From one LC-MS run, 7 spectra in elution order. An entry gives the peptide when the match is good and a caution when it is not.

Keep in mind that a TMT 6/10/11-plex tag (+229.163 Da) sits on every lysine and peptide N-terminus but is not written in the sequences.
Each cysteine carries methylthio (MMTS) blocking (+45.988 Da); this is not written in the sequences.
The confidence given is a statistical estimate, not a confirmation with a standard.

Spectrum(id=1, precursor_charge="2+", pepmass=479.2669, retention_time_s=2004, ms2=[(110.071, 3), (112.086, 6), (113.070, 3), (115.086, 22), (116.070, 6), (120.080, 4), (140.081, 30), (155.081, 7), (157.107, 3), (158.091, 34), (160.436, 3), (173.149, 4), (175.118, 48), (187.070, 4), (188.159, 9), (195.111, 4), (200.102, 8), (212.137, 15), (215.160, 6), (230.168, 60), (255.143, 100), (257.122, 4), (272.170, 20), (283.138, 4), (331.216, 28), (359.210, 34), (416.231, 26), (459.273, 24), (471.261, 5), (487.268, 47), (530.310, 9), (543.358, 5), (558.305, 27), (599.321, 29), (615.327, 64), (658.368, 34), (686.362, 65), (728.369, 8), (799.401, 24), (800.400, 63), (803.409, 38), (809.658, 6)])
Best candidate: EGAAGAPR
Match confidence: 0.99
Next best: none
Mods: only the fixed ones | Matched intensity: 72% | From protein: Adaptin ear-binding coat-associated protein 2 (Necap2, Q6P756) | Residues: 169-176
Peaks accounted for:
255.143: y(2)-17
686.362: b(6)
615.327: b(5)
230.168: whole tag
175.118: y(1)
487.268: b(3)
158.091: y(1)-17
359.210: b(1)
658.368: a(6)
599.321: y(7)
331.216: a(1)
558.305: b(4)
416.231: b(2)
459.273: a(3)
272.170: y(2)
530.310: a(4)
200.102: int GAA
112.086: imm. R-17
471.261: y(5)
257.122: int GAAG
157.107: y(1)-18

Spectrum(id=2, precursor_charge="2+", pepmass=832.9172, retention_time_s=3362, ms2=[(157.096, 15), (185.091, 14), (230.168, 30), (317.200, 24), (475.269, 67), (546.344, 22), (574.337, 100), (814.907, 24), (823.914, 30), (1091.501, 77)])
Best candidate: STGVPSGSSAATGSNR
Match confidence: 0.60
Next best: another sequence or form (0.40)
Peaks accounted for:
574.337: b(4)
1091.501: y(12)
475.269: b(3)
823.914: precursor-18(2+)
230.168: whole tag
317.200: b(1)
546.344: a(4)
157.096: int GV
185.091: int PS

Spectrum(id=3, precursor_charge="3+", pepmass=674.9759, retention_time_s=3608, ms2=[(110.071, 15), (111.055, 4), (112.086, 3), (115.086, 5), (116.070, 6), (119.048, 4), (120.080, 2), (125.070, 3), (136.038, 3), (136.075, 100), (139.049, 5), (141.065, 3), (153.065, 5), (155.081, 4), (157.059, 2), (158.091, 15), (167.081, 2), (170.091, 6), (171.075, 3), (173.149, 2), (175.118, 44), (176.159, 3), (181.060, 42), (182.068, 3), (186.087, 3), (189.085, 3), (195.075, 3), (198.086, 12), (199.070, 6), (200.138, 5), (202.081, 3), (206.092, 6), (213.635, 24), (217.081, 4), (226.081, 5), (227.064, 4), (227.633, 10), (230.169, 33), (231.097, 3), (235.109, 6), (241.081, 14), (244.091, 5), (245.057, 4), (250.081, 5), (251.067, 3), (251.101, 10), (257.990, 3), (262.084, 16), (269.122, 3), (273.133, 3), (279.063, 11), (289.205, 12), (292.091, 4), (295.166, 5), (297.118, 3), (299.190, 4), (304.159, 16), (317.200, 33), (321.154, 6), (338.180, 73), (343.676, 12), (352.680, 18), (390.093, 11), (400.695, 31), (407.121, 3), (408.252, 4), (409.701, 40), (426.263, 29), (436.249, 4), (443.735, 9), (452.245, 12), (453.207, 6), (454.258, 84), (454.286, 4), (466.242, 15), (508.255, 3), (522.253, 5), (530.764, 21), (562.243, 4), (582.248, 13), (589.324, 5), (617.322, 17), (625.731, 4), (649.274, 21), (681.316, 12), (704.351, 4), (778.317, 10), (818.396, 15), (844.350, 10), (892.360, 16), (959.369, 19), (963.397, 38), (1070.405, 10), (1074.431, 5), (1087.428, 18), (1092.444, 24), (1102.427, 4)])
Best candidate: SHYSNIEANESEEER
Match confidence: 0.99
Next best: none
Mods: only the fixed ones | Matched intensity: 61%
Peaks accounted for:
136.075: imm. Y
454.258: b(2)
175.118: y(1)
409.701: b(5)(2+)
963.397: y(8)
317.200: b(1)
230.169: whole tag
400.695: b(5)-18(2+)
426.263: a(2)
1092.444: y(9)
530.764: b(7)(2+)
649.274: y(5)
352.680: b(4)(2+)
617.322: b(3)
892.360: y(7)
304.159: y(2)
818.396: b(5)
466.242: b(6)(2+)
158.091: y(1)-17
110.071: imm. H
289.205: a(1)
343.676: b(4)-18(2+)
227.633: b(2)(2+)
778.317: y(6)
251.101: int YS
199.070: int ES-18
244.091: int NE
589.324: a(3)
522.253: b(7)-17(2+)
1074.431: y(9)-18
226.081: int NE-18
217.081: int ES
436.249: b(2)-18
704.351: b(4)
562.243: y(4)
112.086: imm. R-17
189.085: int ES-28
202.081: int SN
186.087: int AN

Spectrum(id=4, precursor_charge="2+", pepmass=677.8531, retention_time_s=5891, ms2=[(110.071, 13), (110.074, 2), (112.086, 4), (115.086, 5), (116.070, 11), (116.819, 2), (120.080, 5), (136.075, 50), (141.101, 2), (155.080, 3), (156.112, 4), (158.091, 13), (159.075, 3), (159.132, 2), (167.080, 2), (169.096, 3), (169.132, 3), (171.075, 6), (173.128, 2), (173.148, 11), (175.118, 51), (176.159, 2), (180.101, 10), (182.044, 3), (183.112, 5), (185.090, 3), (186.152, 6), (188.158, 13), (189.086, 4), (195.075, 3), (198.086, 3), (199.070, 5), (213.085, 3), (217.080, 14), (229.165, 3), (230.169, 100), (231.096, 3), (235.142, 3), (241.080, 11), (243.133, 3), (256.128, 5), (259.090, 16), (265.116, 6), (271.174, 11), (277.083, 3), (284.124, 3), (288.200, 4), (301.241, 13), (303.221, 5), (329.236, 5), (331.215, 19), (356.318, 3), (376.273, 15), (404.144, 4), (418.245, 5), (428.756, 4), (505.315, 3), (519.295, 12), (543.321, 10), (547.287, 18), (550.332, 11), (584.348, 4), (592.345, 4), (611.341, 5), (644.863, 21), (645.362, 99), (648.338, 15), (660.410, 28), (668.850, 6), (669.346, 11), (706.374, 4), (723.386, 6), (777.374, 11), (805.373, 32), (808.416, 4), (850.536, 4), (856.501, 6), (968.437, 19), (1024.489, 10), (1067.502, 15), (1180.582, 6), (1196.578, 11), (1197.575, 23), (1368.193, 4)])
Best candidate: TSEEEYVIR
Match confidence: 0.99
Next best: none
Mods: only the fixed ones | Matched intensity: 45% | From protein: Rho guanine nucleotide exchange factor 6 (Arhgef6, Q5XXR3) | Residues: 639-647
Peaks accounted for:
230.169: whole tag
175.118: y(1)
136.075: imm. Y
805.373: b(5)
968.437: b(6)
331.215: b(1)
547.287: b(3)
1067.502: b(7)
158.091: y(1)-17
519.295: a(3)
550.332: y(4)
669.346: precursor-17(2+)
777.374: a(5)
271.174: y(2)-17
1024.489: y(8)
668.850: precursor-18(2+)
1180.582: b(8)
303.221: a(1)
418.245: b(2)
112.086: imm. R-17
808.416: y(6)
288.200: y(2)

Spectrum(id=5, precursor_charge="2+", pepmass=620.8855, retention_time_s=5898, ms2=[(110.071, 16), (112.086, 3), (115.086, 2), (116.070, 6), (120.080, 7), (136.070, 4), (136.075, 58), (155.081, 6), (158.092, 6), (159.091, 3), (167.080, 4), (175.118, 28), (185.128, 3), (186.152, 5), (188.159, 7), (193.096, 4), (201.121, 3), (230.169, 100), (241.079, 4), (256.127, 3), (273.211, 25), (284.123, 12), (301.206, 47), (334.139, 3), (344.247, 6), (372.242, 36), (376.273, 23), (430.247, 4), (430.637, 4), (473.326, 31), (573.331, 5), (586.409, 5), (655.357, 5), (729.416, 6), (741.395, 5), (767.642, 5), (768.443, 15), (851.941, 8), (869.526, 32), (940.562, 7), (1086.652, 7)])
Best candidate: AAPGELPK
Match confidence: 0.99
Next best: none
Mods: only the fixed ones | Matched intensity: 62%
Peaks accounted for:
230.169: whole tag
301.206: b(1)
372.242: b(2)
869.526: y(6)
473.326: y(2)
273.211: a(1)
376.273: y(1)
768.443: b(6)
284.123: int PGE
940.562: y(7)
155.081: int PG
344.247: a(2)
655.357: b(5)
586.409: y(3)

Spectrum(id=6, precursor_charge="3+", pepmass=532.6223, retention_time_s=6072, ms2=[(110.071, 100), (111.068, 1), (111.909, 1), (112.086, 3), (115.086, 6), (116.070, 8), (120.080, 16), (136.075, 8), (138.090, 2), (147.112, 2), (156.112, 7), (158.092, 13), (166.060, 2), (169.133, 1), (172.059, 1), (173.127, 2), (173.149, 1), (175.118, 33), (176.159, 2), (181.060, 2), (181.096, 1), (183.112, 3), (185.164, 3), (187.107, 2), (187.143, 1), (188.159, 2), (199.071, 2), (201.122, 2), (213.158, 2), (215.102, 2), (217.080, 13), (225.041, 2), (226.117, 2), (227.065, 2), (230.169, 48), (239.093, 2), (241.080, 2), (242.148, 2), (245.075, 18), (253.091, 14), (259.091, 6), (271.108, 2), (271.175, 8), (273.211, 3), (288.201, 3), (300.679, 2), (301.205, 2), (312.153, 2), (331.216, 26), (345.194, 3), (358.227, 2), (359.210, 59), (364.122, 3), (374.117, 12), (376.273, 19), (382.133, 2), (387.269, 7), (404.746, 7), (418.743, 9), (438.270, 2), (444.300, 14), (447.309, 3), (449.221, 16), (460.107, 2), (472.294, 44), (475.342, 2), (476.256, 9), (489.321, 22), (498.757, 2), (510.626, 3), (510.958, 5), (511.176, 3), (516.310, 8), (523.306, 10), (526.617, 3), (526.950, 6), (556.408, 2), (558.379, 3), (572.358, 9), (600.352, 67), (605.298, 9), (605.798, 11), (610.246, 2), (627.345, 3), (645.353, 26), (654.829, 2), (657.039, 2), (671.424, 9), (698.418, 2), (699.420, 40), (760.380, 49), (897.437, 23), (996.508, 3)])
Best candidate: ELQVHDEEVLR
Match confidence: 0.99
Next best: none
Mods: only the fixed ones | Matched intensity: 80% | From protein: FERM domain-containing protein 8 (Frmd8, Q5U2R3) | Residues: 136-146
Peaks accounted for:
110.071: imm. H
600.352: b(3)
359.210: b(1)
760.380: y(6)
230.169: whole tag
472.294: b(2)
699.420: b(4)
175.118: y(1)
645.353: y(5)
331.216: a(1)
897.437: y(7)
245.075: int DE
449.221: y(7)(2+)
253.091: int HD
444.300: a(2)
217.080: int DE-28
158.092: y(1)-17
374.117: int DEE
605.798: b(8)(2+) iso1
605.298: b(8)(2+)
572.358: a(3)
418.743: b(5)(2+)
476.256: b(6)(2+)
671.424: a(4)
516.310: y(4)
271.175: y(2)-17
387.269: y(3)
526.950: precursor-17(3+)
259.091: int EE
627.345: y(5)-18
364.122: int HDE-18
112.086: imm. R-17
511.176: int HDEE
526.617: precursor-18(3+)
288.201: y(2)
185.164: int VL-28
996.508: y(8)
241.080: int EE-18
213.158: int VL
498.757: y(8)(2+)
654.829: b(9)(2+)
382.133: int HDE
242.148: int LQ
227.065: int DE-18

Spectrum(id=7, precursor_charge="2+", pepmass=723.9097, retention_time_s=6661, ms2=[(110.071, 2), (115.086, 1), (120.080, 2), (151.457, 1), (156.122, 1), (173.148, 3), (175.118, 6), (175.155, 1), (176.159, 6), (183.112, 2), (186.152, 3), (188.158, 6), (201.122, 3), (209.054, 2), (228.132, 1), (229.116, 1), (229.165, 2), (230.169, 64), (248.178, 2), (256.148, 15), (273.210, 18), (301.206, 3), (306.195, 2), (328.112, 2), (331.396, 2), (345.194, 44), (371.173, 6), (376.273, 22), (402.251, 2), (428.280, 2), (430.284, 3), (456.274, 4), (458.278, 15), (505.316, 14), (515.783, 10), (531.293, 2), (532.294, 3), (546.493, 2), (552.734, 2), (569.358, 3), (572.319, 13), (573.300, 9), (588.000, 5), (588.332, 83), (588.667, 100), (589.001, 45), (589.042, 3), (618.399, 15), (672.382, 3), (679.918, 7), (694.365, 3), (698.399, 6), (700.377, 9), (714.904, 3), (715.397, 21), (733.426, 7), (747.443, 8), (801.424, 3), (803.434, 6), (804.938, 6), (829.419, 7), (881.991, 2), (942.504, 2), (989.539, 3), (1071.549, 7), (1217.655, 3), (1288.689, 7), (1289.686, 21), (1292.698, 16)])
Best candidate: DLNQEIEK
Match confidence: 0.99
Next best: none
Mods: only the fixed ones | Matched intensity: 36%
Peaks accounted for:
230.169: whole tag
345.194: b(1)
376.273: y(1)
715.397: precursor-17(2+)
618.399: y(3)
458.278: b(2)
505.316: y(2)
572.319: b(3)
700.377: b(4)
747.443: y(4)
1071.549: b(7)
829.419: b(5)
714.904: precursor-18(2+)
430.284: a(2)
801.424: a(5)
672.382: a(4)
989.539: y(6)
942.504: b(6)

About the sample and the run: Species listed for the study: Mus musculus and Rattus norvegicus. The study asks how soluble guanylyl cyclase (GC1) alpha subunit transfers nitrosothiols to other proteins (transnitrosation) under oxidative stress, including to oxidized thioredoxin 1 and RhoA. Cysteine S-nitrosation targets were identified by TMT-labelled quantitative proteomics with biotin-switch enrichment of modified peptides. The digestion used trypsin. Instrument | Q Exactive HF.